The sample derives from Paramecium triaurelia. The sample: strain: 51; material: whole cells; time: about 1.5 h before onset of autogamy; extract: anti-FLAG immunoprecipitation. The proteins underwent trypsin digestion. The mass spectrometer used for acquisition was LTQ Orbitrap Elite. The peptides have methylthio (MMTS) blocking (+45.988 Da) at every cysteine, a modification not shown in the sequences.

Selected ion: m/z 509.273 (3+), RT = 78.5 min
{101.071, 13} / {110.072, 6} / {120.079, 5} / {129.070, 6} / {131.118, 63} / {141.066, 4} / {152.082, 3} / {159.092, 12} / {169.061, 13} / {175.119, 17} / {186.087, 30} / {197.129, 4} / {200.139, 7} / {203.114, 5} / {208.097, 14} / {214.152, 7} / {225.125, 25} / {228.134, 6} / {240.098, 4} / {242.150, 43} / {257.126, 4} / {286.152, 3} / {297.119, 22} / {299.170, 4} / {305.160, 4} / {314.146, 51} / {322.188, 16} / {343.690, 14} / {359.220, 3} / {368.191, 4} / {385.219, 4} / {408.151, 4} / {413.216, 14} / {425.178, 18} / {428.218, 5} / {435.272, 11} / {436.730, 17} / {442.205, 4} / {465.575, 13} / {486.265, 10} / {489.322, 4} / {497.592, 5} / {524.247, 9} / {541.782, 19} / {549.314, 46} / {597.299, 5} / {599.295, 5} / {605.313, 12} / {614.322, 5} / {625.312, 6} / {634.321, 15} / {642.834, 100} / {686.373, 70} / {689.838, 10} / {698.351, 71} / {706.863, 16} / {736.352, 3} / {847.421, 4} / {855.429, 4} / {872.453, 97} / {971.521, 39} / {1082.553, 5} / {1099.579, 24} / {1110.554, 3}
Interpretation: LQGQQVWHNIFR (0.99)
Formula: C70H104N22O17
Backbone bonds with an ion: 11 of 11
Precursor neutral mass: 1524.797 Da
Residues the ladder does not order: none
Assigned peaks:
{101.071, 13} imm(Q) / {110.072, 6} imm(H) / {120.079, 5} imm(F) / {129.070, 6} ? / {131.118, 63} ? / {141.066, 4} ? / {152.082, 3} ? / {159.092, 12} imm(W) / {169.061, 13} ? / {175.119, 17} y(1) / {186.087, 30} int QG / {197.129, 4} ? / {200.139, 7} int QV-CO / {203.114, 5} ? / {208.097, 14} ? / {214.152, 7} a(2) / {225.125, 25} b(2)-NH3 / {228.134, 6} int QV / {240.098, 4} ? / {242.150, 43} b(2) / {257.126, 4} int QQ / {286.152, 3} ? / {297.119, 22} ? / {299.170, 4} b(3) / {305.160, 4} y(2)-NH3 / {314.146, 51} int QGQ / {322.188, 16} y(2) / {343.690, 14} y(5)++ / {359.220, 3} ? / {368.191, 4} ? / {385.219, 4} ? / {408.151, 4} ? / {413.216, 14} int GQQV / {425.178, 18} ? / {428.218, 5} y(6)-NH3++ / {435.272, 11} y(3) / {436.730, 17} y(6)++ / {442.205, 4} int QGQQ / {465.575, 13} ? / {486.265, 10} y(7)++ / {489.322, 4} ? / {497.592, 5} ? / {524.247, 9} ? / {541.782, 19} y(8)-NH3++ / {549.314, 46} y(4) / {597.299, 5} ? / {599.295, 5} ? / {605.313, 12} ? / {614.322, 5} y(9)++ / {625.312, 6} ? / {634.321, 15} y(10)-NH3++ / {642.834, 100} y(10)++ / {686.373, 70} y(5) / {689.838, 10} ? / {698.351, 71} y(11)-NH3++ / {706.863, 16} y(11)++ / {736.352, 3} ? / {847.421, 4} ? / {855.429, 4} y(6)-NH3 / {872.453, 97} y(6) / {971.521, 39} y(7) / {1082.553, 5} y(8)-NH3 / {1099.579, 24} y(8) / {1110.554, 3} ?